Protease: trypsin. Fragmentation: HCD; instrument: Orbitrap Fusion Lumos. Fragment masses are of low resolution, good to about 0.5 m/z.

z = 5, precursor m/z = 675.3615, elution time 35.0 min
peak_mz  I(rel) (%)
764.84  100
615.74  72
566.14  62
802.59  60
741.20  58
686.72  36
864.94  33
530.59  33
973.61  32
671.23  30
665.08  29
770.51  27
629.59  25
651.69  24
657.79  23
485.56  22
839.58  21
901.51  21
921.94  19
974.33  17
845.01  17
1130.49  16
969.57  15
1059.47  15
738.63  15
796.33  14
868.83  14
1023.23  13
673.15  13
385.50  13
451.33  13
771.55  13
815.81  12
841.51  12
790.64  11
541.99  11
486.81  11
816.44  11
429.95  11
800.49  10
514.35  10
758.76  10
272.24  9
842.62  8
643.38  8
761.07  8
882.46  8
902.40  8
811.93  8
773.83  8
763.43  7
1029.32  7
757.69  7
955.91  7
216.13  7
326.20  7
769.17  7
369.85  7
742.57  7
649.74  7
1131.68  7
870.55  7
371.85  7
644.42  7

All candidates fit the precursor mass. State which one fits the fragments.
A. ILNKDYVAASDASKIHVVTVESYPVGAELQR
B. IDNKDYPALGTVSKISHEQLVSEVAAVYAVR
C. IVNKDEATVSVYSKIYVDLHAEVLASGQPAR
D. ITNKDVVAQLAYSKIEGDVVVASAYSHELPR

Answer: D
Match counts for b and y ions: 4 for A, 4 for B, 10 for C and 36 for D.

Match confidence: secure, 99%
Annotated peaks:
| m/z | ion |
|---|---|
| 272.24 | y2 |
| 326.20 | y5²⁺ |
| 369.85 | y6²⁺ |
| 451.33 | y7²⁺ |
| 485.56 | b9²⁺ |
| 486.81 | y8²⁺ |
| 514.35 | y4 |
| 530.59 | y9²⁺ |
| 541.99 | b10²⁺ |
| 566.14 | y10²⁺ |
| 615.74 | y11²⁺ |
| 665.08 | y12²⁺ |
| 671.23 | b6 |
| 686.72 | y19³⁺ |
| 738.63 | y6 |
| 741.20 | y20³⁺ |
| 764.84 | y21³⁺ |
| 770.51 | b7 |
| 771.55 | b7 M+1 |
| 800.49 | y15²⁺ |
| 802.59 | y22³⁺ |
| 841.51 | b8 |
| 842.62 | b8 M+1 |
| 845.01 | y23³⁺ |
| 864.94 | y16²⁺ |
| 868.83 | y24³⁺ |
| 901.51 | y7 |
| 902.40 | y7 M+1 |
| 921.94 | y17²⁺ |
| 969.57 | b9 |
| 973.61 | b18²⁺ |
| 1023.23 | b19²⁺ |
| 1029.32 | y19²⁺ |
| 1059.47 | y9 |
| 1130.49 | y10 |
| 1131.68 | y10 M+1 |